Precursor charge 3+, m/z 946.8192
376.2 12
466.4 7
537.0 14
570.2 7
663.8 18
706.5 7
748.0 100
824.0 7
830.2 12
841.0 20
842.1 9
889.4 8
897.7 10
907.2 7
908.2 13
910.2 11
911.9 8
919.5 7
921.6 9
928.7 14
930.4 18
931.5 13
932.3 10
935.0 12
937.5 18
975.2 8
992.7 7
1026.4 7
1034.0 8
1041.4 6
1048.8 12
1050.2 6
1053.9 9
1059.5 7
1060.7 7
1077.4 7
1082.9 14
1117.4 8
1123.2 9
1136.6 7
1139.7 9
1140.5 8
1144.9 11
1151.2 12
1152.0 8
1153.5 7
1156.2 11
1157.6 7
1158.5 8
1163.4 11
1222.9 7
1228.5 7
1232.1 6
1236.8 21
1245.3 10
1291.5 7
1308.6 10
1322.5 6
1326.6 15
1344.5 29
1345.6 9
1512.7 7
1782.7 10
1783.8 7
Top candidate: GDTPASATAGDTLSVPAPAVQPEESLK(+229.16) (confidence 0.90)
PTMs: a TMT 6/10/11-plex tag on K27
Chemical formula: C119[13C]4H201N30[15N]O45
Calculated mass: 2837.4497 Da
Mass error: -4.9 ppm
Bonds covered: 8 of 26
Protein: Isoform 2 of MICOS complex subunit MIC60 (IMMT, Q16891-2)
Location: 133-159
Neutral mass: 2837.436 Da
Residues the ladder does not order: G1-A9, G10-T12, L13-S14, P16-A17, P18-V20, P22-L26
Fragment ions:
ion	m/z
y1	376.2
y6++	466.4
y10++ or b15-H2O++	663.8
y12++ or b17-H2O++	748.0
y14++ or b19++	841.0
y15++	897.7
y6	931.5
y18++	1034.0
y7-H2O	1041.4
y7	1059.5
y19-H2O++	1060.7
b24-H2O++	1123.2
b26-H2O++	1222.9
b26++	1232.1
b14	1245.3
y10-H2O	1308.6
b15-H2O or y10	1326.6
b15	1344.5
b15 13C	1345.6
b17	1512.7

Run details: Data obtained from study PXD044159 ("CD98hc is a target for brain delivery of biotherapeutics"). Biological source: Homo sapiens. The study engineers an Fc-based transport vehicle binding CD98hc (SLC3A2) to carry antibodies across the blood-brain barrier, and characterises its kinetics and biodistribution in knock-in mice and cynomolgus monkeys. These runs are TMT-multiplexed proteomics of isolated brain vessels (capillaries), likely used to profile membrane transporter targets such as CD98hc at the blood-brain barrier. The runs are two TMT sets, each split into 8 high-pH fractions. The proteins had been digested by trypsin. Mass spectrometer Orbitrap Fusion, fragmentation CID. Fragment masses are of low resolution, good to about 0.5 m/z.